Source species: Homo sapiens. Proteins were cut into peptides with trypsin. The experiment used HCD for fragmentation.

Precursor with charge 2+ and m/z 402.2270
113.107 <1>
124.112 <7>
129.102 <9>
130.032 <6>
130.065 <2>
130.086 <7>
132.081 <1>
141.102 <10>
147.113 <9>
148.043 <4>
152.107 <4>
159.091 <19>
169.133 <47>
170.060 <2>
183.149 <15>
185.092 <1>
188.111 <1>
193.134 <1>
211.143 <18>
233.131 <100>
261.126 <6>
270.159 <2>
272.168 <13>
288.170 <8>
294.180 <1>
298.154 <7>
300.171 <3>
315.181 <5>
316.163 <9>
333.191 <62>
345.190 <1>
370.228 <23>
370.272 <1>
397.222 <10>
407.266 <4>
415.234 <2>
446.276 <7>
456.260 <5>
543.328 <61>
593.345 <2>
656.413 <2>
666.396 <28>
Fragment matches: y_1-H2O = 129.102, y_1-NH3 = 130.086, y_1 = 147.113, W immonium = 159.091, internal IP-CO = 183.149, internal IP = 211.143, a_2 = 233.131, b_2 = 261.126, y_4^2 = 272.168, b_3-CH4SO = 294.180, internal IW = 300.171, y_2-H2O = 315.181, y_2-NH3 = 316.163, y_2 = 333.191, parent-CH4SO^2 = 370.228, internal PIW = 397.222, b_4-CH4SO = 407.266, y_3 = 446.276, y_4 = 543.328, b_5-CH4SO = 593.345, y_5 = 656.413
Best candidate: M[Oxidation]IPIWK
Probability: 99%
Modified residues: oxidation on M1 | Mass error: -2.1 ppm | Matched intensity: 73% | Protein: Protein N-terminal glutamine amidohydrolase (NTAQ1, Q96HA8) | Position in protein: 61-66 | Precursor neutral mass: 802.439 Da | Order not shown by the fragments: none